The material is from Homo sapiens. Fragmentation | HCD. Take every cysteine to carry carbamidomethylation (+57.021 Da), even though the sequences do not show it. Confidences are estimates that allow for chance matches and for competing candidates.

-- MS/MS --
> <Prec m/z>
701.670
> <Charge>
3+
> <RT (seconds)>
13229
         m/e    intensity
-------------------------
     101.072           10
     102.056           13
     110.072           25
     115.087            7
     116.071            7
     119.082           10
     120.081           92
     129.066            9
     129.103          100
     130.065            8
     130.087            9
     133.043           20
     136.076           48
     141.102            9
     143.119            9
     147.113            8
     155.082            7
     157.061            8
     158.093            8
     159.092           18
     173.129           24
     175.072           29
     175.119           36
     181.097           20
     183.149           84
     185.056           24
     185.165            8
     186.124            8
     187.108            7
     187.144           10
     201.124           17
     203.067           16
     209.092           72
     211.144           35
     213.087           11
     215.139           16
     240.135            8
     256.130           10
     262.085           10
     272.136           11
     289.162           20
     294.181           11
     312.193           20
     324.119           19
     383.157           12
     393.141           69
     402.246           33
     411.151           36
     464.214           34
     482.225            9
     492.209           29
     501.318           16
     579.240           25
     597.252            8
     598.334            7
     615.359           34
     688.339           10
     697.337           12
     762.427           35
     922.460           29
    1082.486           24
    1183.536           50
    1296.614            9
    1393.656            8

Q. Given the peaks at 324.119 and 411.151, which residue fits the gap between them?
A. Gap 87.032: serine (S), residue mass 87.032.

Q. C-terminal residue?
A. R = arginine.

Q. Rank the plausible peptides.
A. [Gln->pyro-Glu]-QPDSVSIPITCCFNVINR - 0.99

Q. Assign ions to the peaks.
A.
101.072	Q immonium
120.081	F immonium
133.043	C(cam) immonium
158.093	y1-NH3+
173.129	int. SI-CO
175.072	int. DS-CO
175.119	y1+
181.097	a2+
183.149	int. IP-CO
185.056	int. DS-H2O
187.108	int. SV
187.144	int. IT-CO
201.124	int. SI
203.067	int. DS
209.092	b2+
211.144	int. IP
213.087	int. PD
215.139	int. IT
262.085	int. TC
272.136	y2-NH3+
289.162	y2+
294.181	int. PIT-H2O
312.193	int. PIT
324.119	b3+
383.157	a4+
393.141	b4-H2O+
402.246	y3+
411.151	b4+
492.209	b5-H2O+
501.318	y4+
579.240	b6-H2O+
597.252	b6+
598.334	y5-NH3+
615.359	y5+
688.339	y11-H2O++
697.337	y11++
762.427	y6+
922.460	y7+
1082.486	y8+
1183.536	y9+
1296.614	y10+

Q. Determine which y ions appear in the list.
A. y1, y2, y3, y4, y5, y6, y7, y8, y9, y10 and y11.

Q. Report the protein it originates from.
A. C-C motif chemokine 8 (CCL8, P80075), residues 24 to 41.